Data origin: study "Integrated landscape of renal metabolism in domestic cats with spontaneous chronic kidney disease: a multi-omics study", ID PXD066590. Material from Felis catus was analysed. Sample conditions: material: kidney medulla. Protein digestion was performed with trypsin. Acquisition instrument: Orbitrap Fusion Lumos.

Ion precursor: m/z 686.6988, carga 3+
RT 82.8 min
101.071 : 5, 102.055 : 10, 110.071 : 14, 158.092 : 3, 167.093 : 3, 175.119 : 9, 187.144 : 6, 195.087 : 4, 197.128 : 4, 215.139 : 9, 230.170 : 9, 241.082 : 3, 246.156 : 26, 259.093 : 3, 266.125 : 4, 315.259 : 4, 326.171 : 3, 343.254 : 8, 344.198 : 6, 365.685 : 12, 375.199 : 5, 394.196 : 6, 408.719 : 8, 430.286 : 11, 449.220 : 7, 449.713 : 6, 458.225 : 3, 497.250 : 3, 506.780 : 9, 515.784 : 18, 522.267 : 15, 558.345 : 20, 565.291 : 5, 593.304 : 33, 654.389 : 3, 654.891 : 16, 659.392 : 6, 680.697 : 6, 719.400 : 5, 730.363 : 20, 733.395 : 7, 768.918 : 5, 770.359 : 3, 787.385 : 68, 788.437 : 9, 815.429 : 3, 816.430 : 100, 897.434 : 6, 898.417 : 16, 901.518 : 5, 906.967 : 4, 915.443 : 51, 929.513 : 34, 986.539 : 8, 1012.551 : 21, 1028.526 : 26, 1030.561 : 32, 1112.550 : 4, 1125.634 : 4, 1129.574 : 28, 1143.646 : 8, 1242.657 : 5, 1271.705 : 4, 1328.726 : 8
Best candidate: (tmt)-LSQEEITLQGHAFEAR (99%)
Modifications: a TMT 6/10/11-plex tag on the N-terminus
Theoretical neutral mass: 2057.0745 Da
Neutral mass: 2057.075 Da
Cleavage: one end was not made by the enzyme
Order not fixed by the main ion series: none
Ion assignments: 816.430 -> b(5); 787.385 -> y(7); 915.443 -> y(8); 929.513 -> b(6); 593.304 -> y(5); 1030.561 -> b(7); 1129.574 -> y(10); 246.156 -> y(2); 1028.526 -> y(9); 1012.551 -> b(7)-H2O; 730.363 -> y(6); 558.345 -> b(3); 898.417 -> y(8)-NH3; 522.267 -> y(4); 110.071 -> Imm-H; 365.685 -> y(6)++; 430.286 -> b(2); 102.055 -> Imm-E; 230.170 -> whole tag; 175.119 -> y(1); 788.437 -> a(5); 215.139 -> IT internal; 343.254 -> b(1); 1143.646 -> b(8); 1328.726 -> b(10); 449.220 -> y(8)-H2O++; 733.395 -> b(11)++; 897.434 -> y(8)-H2O; 187.144 -> IT-CO internal; 680.697 -> prec-H2O+++; 449.713 -> y(8)-NH3++; 394.196 -> y(7)++; 901.518 -> a(6); 101.071 -> Imm-Q; 375.199 -> y(3); 768.918 -> b(12)++; 1242.657 -> y(11); 565.291 -> y(10)++; 315.259 -> a(1); 1125.634 -> b(8)-H2O; 906.967 -> b(14)++; 1112.550 -> y(10)-NH3; 195.087 -> GH internal; 1271.705 -> b(9); 266.125 -> GHA internal; 197.128 -> IT-H2O internal; 167.093 -> GH-CO internal; 241.082 -> EE-H2O internal; 158.092 -> y(1)-NH3; 458.225 -> y(8)++; 259.093 -> EE internal; 770.359 -> y(7)-NH3